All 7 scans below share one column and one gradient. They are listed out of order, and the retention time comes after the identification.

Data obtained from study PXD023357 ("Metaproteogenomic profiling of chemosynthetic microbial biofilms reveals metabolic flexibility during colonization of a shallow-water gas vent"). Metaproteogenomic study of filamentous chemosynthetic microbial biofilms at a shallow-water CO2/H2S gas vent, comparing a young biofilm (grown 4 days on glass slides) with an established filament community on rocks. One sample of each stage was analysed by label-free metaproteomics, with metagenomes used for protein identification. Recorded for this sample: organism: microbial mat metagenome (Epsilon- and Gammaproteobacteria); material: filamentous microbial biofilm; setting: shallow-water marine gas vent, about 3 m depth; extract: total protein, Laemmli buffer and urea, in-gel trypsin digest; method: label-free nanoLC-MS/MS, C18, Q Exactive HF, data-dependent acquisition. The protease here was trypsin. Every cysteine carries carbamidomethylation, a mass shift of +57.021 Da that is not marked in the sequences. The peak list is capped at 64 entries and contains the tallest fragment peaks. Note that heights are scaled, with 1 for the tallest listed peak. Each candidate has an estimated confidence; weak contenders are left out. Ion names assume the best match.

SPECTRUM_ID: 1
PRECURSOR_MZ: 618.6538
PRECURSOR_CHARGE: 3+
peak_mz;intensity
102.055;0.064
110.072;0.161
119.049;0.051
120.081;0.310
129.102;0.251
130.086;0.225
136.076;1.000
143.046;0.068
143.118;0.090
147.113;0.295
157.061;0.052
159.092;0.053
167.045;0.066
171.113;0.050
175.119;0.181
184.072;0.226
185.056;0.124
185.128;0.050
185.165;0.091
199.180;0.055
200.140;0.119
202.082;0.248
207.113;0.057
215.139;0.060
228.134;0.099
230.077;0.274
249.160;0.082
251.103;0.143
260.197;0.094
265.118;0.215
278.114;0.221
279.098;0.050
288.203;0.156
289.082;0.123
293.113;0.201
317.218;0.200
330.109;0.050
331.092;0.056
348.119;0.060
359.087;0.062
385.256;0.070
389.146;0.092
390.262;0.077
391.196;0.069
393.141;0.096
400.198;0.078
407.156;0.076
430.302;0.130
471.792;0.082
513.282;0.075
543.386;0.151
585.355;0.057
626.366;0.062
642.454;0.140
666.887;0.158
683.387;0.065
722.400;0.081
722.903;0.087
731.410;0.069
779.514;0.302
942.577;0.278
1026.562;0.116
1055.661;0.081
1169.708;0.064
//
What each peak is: y1 +K at 147.113; y2 +I at 260.197; y3 +G at 317.218; y4 +I at 430.302; y5 +L at 543.386; y6 +V at 642.454; y7 +H at 779.514; y7 2+ at 390.262; y8 +Y at 942.577; y8 2+ at 471.792; y9 +I at 1055.661; y10 +N at 1169.708; y10 2+ at 585.355; y11 2+ +Y at 666.887; y12 2+ +E at 731.410; b2 +ND at 230.077; b3 +Y at 393.141; y1-H2O at 129.102; y1-NH3 at 130.086; y12-H2O 2+ at 722.400; a2 at 202.082; IG-CO internal at 143.118; IG internal at 171.113; NI-CO internal at 200.140; NI internal at 228.134; DY-CO internal at 251.103; YE-CO internal at 265.118; YN internal at 278.114; DY internal at 279.098; YE internal at 293.113; EYN-H2O internal at 389.146; YNI internal at 391.196; YHV internal at 400.198; EYN internal at 407.156; IYHV internal at 513.282; imm. E at 102.055; imm. H at 110.072; imm. Y at 136.076; y12-H2O 2+ 13C at 722.903
First choice: NDYEYNIYHVLIGIK (very strong, 99%)
tR = 141.4 min

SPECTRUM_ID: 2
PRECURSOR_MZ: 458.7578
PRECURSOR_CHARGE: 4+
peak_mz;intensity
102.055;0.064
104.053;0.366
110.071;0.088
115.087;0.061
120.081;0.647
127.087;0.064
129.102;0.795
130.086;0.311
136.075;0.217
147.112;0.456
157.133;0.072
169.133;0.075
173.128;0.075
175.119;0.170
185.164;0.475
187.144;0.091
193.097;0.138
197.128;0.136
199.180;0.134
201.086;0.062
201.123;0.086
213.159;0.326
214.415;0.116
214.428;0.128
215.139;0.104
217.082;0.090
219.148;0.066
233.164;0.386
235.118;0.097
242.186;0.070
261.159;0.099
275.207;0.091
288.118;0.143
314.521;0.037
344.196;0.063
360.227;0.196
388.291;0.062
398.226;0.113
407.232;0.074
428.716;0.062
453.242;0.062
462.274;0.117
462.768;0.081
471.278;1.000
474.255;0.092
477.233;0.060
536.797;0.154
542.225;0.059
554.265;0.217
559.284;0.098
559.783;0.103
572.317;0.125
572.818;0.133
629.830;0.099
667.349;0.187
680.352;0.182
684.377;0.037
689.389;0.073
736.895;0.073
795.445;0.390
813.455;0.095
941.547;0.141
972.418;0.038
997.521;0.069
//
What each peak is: y1 +K at 147.112; y2 +K at 275.207; y3 +L at 388.291; y8 at 941.547; y8 2+ at 471.278; y8 3+ at 314.521; y9 2+ +M at 536.797; y10 2+ +A at 572.317; y12 2+ +TD at 680.352; y13 2+ +L at 736.895; b2 +IV at 213.159; b3 +F at 360.227; b6 +LTD at 689.389; b11 2+ at 629.830; y1-H2O at 129.102; y1-NH3 at 130.086; y8-H2O 2+ at 462.274; y8-NH3 2+ at 462.768; a2 at 185.164; LT-CO internal at 187.144; LT-H2O internal at 197.128; LT internal at 215.139; TD internal at 217.082; FL-CO internal at 233.164; LK internal at 242.186; FL internal at 261.159; TDA internal at 288.118; FLTD internal at 477.233; PNRGE internal at 554.265; PNRGEL internal at 667.349; imm. E at 102.055; imm. M at 104.053; imm. F at 120.081; y10 2+ 13C at 572.818
First choice: IVFLTDAMPNRGELKK (very strong, 99%)
tR = 109.5 min

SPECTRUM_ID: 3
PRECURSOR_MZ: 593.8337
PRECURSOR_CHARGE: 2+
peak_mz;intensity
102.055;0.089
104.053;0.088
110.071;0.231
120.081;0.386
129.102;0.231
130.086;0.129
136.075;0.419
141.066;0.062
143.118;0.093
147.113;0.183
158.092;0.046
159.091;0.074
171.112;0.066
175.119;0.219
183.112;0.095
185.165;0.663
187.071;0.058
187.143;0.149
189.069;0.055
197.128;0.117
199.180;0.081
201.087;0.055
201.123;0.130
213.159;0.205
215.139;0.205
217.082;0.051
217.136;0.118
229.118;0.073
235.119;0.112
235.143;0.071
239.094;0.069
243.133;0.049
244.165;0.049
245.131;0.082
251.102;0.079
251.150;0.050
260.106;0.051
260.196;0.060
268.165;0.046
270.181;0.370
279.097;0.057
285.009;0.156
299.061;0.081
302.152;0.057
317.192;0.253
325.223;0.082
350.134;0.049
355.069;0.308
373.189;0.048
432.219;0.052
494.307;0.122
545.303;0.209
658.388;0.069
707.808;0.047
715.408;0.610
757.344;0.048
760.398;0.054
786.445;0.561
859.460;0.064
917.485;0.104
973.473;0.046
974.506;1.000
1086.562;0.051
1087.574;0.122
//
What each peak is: y1 +R at 175.119; y3 +AA at 317.192; y4 +D at 432.219; y5 +L at 545.303; y6 +I at 658.388; y7 +G at 715.408; y8 +A at 786.445; y9 +M at 917.485; y10 +G at 974.506; b2 +VL at 213.159; b3 +G at 270.181; y1-NH3 at 158.092; a2 at 185.165; LG-CO internal at 143.118; LG internal at 171.112; DA internal at 187.071; GM internal at 189.069; LD-CO internal at 201.123; LD internal at 229.118; GMA internal at 260.106; LGM internal at 302.152; LGMA internal at 373.189; imm. M at 104.053
First choice: VLGMAGILDAAR (very strong, 99%)
tR = 134.4 min

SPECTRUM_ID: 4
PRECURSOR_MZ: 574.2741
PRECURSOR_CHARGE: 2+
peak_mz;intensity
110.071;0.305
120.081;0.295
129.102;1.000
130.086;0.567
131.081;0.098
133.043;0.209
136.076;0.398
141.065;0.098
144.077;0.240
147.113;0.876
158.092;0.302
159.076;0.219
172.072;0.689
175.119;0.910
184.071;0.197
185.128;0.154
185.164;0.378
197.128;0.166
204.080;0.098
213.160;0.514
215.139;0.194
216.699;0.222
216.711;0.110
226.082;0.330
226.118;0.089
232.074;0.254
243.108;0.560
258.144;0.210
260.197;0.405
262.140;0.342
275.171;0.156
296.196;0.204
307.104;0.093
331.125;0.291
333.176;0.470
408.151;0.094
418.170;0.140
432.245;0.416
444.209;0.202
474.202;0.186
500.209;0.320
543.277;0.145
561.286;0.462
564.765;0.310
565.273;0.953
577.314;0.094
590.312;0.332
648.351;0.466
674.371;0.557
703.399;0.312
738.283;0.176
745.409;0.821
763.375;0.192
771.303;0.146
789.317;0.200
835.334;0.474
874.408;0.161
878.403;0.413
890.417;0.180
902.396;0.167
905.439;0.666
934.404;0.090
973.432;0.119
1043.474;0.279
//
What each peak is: y1 +K at 147.113; y2 +D at 262.140; y3 +A at 333.176; y4 +V at 432.245; y5 +E at 561.286; y6 +I at 674.371; y7 +A at 745.409; y8 +C at 905.439; b2 +NG at 172.072; b3 +A at 243.108; y1-H2O at 129.102; y1-NH3 at 130.086; y5-H2O at 543.277; b3-NH3 at 226.082; a2 at 144.077; parent-H2O 2+ at 565.273; CAIE internal at 474.202; imm. C(cam) at 133.043
First choice: NGACAIEVADK (very strong, 99%)
tR = 52.7 min

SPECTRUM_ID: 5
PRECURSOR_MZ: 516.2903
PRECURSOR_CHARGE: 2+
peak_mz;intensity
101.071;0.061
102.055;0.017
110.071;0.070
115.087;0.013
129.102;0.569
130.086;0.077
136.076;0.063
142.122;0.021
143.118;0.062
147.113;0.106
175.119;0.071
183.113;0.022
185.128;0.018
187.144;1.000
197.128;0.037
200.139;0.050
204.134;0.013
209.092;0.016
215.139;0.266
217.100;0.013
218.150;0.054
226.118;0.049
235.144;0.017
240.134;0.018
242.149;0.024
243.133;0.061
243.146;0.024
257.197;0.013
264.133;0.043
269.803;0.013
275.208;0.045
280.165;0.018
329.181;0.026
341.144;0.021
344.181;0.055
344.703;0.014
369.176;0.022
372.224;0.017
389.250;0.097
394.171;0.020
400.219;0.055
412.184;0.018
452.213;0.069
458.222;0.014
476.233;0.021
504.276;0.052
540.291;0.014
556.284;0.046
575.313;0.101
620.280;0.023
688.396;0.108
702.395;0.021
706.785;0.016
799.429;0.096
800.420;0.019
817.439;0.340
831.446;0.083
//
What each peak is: y1 +K at 147.113; y2 +K at 275.208; y3 +N at 389.250; y4 +D at 504.276; y5 +A at 575.313; y6 +L at 688.396; y6 2+ at 344.703; y7 +E at 817.439; b2 +TI at 215.139; b3 +E at 344.181; y1-H2O at 129.102; y1-NH3 at 130.086; y2-H2O at 257.197; y3-NH3 at 372.224; y7-H2O at 799.429; y7-NH3 at 800.420; y7-H2O 2+ at 400.219; b2-H2O at 197.128; a2 at 187.144; LA internal at 185.128; IE internal at 243.133; NK internal at 243.146; imm. E at 102.055
First choice: TIELADNKK (very strong, 99%)
tR = 40.6 min

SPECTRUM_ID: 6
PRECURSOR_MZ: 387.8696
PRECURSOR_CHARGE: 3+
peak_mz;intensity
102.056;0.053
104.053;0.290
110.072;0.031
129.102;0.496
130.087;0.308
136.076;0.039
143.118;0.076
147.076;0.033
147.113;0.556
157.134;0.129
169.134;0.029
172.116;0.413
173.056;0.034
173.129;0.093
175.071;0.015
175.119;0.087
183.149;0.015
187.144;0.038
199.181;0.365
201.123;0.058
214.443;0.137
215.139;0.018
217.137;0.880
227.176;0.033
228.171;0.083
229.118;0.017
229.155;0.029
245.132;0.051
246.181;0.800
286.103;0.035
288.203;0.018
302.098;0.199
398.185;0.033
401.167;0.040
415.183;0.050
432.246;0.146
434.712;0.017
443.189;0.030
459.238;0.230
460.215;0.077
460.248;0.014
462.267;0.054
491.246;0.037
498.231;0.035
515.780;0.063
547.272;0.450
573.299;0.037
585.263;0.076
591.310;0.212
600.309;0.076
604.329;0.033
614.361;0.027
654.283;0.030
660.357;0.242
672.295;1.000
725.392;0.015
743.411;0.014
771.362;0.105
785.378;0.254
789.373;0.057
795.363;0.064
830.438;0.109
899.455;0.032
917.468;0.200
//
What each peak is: y1 +K at 147.113; y2 +V at 246.181; y5 +RPD at 614.361; y6 +E at 743.411; y7 +S at 830.438; y8 +S at 917.468; y8 2+ at 459.238; y9 2+ +I at 515.780; b2 +MI at 245.132; y1-H2O at 129.102; y1-NH3 at 130.087; y2-H2O at 228.171; y2-NH3 at 229.155; y6-H2O at 725.392; y8-H2O at 899.455; a2 at 217.137; SSER internal at 460.215; ERPD internal at 498.231; imm. E at 102.056; imm. M at 104.053
First choice: MISSERPDVK (very strong, 99%)
tR = 43.3 min

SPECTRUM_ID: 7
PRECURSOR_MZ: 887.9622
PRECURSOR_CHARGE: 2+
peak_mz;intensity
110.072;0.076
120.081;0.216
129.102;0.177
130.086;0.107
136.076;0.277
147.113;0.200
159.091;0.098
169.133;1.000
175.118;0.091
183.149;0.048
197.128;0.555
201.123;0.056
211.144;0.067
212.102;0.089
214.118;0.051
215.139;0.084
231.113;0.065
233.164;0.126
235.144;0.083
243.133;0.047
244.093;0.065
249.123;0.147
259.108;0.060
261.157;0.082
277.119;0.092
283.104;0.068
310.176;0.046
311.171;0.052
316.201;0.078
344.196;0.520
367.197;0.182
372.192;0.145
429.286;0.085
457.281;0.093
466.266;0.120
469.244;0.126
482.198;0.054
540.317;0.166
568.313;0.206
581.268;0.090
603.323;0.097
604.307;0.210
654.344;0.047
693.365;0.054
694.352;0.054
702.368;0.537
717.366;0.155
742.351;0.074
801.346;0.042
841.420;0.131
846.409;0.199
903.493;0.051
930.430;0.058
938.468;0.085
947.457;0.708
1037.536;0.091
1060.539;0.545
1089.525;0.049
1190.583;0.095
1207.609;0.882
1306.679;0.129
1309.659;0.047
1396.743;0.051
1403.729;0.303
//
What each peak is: y1 +K at 147.113; y2 +Y at 310.176; y3 +G at 367.197; y4 +V at 466.266; y5 +H at 603.323; y6 +N at 717.366; y7 +E at 846.409; y8 +T at 947.457; y9 +I at 1060.539; y10 +F at 1207.609; y10 2+ at 604.307; y11 +V at 1306.679; y12 +P at 1403.729; y12 2+ at 702.368; b2 +(-17.03)-QF at 259.108; b3 +I at 372.192; b4 +P at 469.244; b5 +V at 568.313; b11 at 1309.659; y1-H2O at 129.102; y1-NH3 at 130.086; y8-NH3 at 930.430; y10-NH3 at 1190.583; y12-H2O 2+ at 693.365; a2 at 231.113; a3 at 344.196; a5 at 540.317; PV-CO internal at 169.133; IP-CO internal at 183.149; PV internal at 197.128; IP internal at 211.144; IT internal at 215.139; EN internal at 244.093; FIPV internal at 457.281; TENH internal at 482.198; imm. H at 110.072; imm. F at 120.081; imm. Y at 136.076
First choice: (-17.03)-QFIPVFITENHVGYK (very strong, 99%)
tR = 150.5 min